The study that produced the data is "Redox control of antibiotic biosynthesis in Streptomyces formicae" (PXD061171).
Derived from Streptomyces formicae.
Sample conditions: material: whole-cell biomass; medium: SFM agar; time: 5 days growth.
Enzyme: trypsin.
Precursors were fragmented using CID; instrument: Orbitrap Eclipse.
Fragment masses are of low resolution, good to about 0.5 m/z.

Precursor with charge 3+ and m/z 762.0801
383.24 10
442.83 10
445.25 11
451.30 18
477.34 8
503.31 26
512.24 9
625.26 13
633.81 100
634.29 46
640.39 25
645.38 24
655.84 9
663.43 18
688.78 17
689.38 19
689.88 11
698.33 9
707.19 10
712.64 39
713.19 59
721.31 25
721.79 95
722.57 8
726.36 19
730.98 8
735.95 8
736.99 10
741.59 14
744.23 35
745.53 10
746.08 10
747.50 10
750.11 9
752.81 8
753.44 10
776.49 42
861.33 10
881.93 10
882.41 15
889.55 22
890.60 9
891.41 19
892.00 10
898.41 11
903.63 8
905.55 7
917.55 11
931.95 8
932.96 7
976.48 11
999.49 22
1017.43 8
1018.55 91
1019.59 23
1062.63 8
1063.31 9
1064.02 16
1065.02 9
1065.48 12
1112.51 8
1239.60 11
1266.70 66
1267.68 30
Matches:
1. (+304.21)-GDVSLLEPGLDMLHGLTGR | 0.99
Modified residues: a TMTpro tag on the N-terminus
Formula: C93[13C]7H167N25[15N]2O31S
Bonds covered: 11 of 18
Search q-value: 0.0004
Protein: Cobyric acid synthase (cobQ, A0A291Q5K4)
Residues: 201-219
Organism: Streptomyces formicae
Order taken from the database: G1-D2, V3-S4, P8-L10, G15-L16, T17-R19
Annotation: 442.83 y8^2+, 477.34 b2, 503.31 y5, 633.81 y12^2+, 640.39 y6, 645.38 b4-H2O, 663.43 b4, 698.33 y13^2+, 753.44 y7, 776.49 b5, 889.55 b6, 890.60 b6 isotope, 891.41 b14^2+, 976.48 b16^2+, 999.49 y9, 1018.55 b7, 1019.59 b7 isotope, 1266.70 y12, 1267.68 y12 isotope